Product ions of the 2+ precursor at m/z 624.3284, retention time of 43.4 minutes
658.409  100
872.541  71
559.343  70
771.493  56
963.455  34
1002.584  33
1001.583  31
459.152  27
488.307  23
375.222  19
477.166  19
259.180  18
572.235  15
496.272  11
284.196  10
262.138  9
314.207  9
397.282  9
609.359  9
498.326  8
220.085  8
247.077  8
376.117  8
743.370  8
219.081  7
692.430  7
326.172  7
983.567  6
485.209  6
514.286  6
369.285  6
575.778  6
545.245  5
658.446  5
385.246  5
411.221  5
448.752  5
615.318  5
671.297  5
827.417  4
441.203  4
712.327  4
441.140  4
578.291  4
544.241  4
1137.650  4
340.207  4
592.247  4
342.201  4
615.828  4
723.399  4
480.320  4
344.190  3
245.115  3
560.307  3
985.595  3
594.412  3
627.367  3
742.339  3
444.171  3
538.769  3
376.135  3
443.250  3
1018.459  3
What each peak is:
| m/z | ion |
|---|---|
| 262.138 | y2 +DK |
| 375.222 | y3 +I |
| 488.307 | y4 +L |
| 559.343 | y5 +A |
| 658.409 | y6 +V |
| 771.493 | y7 +I |
| 872.541 | y8 +T |
| 1001.583 | y9 +E |
| 247.077 | b2 +DM |
| 376.117 | b3 +E |
| 477.166 | b4 +T |
| 245.115 | y2-17 |
| 983.567 | y9-18 |
| 459.152 | b4-18 |
| 572.235 | b5-18 |
| 671.297 | b6-18 |
| 742.339 | b7-18 |
| 219.081 | a2 |
| 615.318 | prec-18^2+ |
| 284.196 | int. IVA |
| 314.207 | int. TIV |
| 342.201 | int. LID |
| 385.246 | int. TIVA |
| 397.282 | int. IVAL |
| 443.250 | int. ETIV |
| 1002.584 | y9 isotope |
Best hit: DMETIVALIDK [confident, 99%]
Modifications: none
Elemental formula: C54H94N12O19S
Theoretical neutral mass: 1246.6479 Da
Error: -4.5 ppm
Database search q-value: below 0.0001
Stretches of unproven order: D1-M2, D10-K11

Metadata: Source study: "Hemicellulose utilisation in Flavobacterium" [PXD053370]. Sampled organism(s): Flavobacterium sp. F52. Experimental condition: strain: DSM2064 (UW101); material: whole cells; medium: minimal A medium with glucose. Digestion protease: trypsin. Measurements were performed with Orbitrap Fusion as the instrument.